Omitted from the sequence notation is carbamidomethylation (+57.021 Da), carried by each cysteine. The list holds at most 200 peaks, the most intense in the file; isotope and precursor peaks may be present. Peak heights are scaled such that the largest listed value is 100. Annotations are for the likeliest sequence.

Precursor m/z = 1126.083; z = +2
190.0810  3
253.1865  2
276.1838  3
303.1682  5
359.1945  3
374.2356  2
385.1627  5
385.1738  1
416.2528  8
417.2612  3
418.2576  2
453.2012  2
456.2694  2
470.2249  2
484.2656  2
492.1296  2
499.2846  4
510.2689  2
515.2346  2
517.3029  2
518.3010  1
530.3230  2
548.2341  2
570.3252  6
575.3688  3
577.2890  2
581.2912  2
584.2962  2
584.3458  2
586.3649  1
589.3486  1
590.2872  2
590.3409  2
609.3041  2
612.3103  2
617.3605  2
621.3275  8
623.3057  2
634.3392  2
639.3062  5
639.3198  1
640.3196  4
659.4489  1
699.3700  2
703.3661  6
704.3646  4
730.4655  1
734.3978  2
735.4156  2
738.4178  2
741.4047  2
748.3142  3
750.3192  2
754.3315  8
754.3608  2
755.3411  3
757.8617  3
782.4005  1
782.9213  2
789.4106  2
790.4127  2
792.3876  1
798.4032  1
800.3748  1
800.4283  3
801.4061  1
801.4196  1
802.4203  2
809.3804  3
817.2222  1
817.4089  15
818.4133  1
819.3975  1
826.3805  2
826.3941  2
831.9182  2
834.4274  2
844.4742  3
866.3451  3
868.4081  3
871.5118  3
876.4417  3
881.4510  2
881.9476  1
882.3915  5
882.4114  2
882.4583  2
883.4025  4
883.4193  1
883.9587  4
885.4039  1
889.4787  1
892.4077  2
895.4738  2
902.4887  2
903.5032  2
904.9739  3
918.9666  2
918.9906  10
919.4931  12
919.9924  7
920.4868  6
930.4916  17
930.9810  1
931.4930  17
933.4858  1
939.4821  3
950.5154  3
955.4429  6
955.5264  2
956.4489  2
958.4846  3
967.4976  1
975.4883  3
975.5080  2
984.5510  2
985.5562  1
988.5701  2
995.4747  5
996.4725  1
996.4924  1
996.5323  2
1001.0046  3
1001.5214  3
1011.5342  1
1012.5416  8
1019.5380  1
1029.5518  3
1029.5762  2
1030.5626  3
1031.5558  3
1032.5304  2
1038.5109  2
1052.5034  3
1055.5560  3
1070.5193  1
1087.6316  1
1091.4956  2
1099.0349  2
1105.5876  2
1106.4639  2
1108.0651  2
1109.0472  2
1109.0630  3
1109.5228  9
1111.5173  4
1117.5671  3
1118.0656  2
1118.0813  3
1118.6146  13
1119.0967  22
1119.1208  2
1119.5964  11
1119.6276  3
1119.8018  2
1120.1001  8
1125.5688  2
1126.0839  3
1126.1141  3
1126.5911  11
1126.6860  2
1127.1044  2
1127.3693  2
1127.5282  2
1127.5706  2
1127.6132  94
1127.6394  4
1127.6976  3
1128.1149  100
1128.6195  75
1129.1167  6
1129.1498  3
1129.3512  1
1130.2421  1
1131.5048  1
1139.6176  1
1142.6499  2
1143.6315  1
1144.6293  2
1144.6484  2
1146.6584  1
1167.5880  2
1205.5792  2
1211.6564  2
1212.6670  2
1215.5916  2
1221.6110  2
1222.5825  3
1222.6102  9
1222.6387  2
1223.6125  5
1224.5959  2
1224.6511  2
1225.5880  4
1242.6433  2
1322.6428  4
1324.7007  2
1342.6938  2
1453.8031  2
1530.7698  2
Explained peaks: 510.2689 (y4+); 639.3062 (y5+ +E); 754.3315 (y6+ +D); 882.3915 (y7+ +Q); 995.4747 (y8+ +L); 1109.5228 (y9+ +N); 1222.6102 (y10+ +L); 303.1682 (b2+ +(+26)-IY); 416.2528 (b3+ +L); 517.3029 (b4+ +T); 703.3661 (b6+ +AD); 817.4089 (b7+ +N); 930.4916 (b8+ +L); 1029.5518 (b9+ +V); 1142.6499 (b10+ +L); 1091.4956 (y9-H2O+); 1205.5792 (y10-NH3+); 1530.7698 (y13-H2O+); 499.2846 (b4-H2O+); 570.3252 (b5-H2O+); 800.3748 (b7-NH3+); 1011.5342 (b9-H2O+); 1012.5416 (b9-NH3+); 789.4106 (a7+); 902.4887 (a8+); 1117.5671 (precursor-NH3++); 1126.0839 (precursor++); 704.3646 (b6+ iso1); 755.3411 (y6+ iso1); 818.4133 (b7+ iso1); 883.4025 (y7+ iso1); 931.4930 (b8+ iso1); 996.4725 (y8+ iso1); 1030.5626 (b9+ iso1); 1118.0656 (precursor-NH3++ iso1); 1223.6125 (y10+ iso1)
Candidate peptides:
#1 (+26)-IYLTADNLVLNLQDESFTR | very likely, 90%
PTMs: an acetaldehyde adduct on the N-terminus | Bonds covered: 13 of 18 | Source protein: Prohibitin-2 (PHB2, Q99623) | Precursor neutral mass: 2250.151 Da | Order not shown by the fragments: I1-Y2, A5-D6, S16-R19

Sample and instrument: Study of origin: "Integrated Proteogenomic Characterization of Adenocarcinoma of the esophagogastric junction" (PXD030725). The sample comes from Homo sapiens. Recorded for this sample: material: esophagogastric junction tissue. The proteins had been digested by trypsin. These spectra were measured on autoflex.